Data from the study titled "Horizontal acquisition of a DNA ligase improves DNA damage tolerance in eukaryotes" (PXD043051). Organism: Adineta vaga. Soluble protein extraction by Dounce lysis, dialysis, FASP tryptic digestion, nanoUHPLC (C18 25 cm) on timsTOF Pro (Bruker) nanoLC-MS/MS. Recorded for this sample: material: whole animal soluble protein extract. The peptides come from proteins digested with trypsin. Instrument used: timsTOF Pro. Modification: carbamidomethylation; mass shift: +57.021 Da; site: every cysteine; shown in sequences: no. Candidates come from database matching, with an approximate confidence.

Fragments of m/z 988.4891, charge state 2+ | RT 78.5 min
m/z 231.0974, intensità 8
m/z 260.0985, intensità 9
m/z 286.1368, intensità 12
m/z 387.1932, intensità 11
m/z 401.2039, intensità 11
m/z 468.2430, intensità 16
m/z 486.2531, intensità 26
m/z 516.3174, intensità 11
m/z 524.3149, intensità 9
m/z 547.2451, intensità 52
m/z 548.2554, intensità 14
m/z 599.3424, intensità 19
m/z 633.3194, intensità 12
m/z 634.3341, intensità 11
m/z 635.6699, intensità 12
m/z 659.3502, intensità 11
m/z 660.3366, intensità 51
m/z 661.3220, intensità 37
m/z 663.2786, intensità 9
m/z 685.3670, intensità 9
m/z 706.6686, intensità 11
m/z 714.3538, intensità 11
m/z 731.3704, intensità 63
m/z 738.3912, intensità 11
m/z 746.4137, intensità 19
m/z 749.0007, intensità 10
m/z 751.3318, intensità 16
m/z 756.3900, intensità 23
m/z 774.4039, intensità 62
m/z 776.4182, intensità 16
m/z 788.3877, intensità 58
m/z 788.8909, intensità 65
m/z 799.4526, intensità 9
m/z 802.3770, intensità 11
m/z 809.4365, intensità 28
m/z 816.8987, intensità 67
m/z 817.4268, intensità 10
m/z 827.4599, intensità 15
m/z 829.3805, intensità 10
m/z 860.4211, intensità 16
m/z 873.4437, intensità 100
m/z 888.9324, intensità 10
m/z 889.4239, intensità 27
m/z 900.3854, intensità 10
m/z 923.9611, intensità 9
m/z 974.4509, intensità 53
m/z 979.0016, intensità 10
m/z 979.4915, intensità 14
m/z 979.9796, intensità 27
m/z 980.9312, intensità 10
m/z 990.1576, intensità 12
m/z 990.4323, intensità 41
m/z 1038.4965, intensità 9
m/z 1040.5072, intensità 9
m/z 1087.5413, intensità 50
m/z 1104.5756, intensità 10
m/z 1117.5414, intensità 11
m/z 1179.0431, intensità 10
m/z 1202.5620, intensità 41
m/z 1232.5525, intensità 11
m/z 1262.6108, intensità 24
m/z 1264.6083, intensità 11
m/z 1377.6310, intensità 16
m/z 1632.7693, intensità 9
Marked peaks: 231.10 is b2, 401.20 is b4, 547.25 is y4, 660.34 is y5, 661.32 is b6, 714.35 is y6-17, 731.37 is y6, 746.41 is a7, 756.39 is b7-18, 774.40 is b7, 788.39 is y13^2+, 788.89 is y13^2+ M+1, 816.90 is y14^2+, 873.44 is y15^2+, 889.42 is b8, 974.45 is y8, 979.49 is precursor-18^2+, 979.98 is precursor-17^2+, 1087.54 is y9, 1117.54 is b10, 1202.56 is y10, 1632.77 is y14
Possible identities:
  TELGPYLDLDQALDEQR - 99%
Modified residues: none | Chemical formula: C85H134N22O32 | Monoisotopic mass: 1974.9535 Da | Cleavages seen: 11 of 16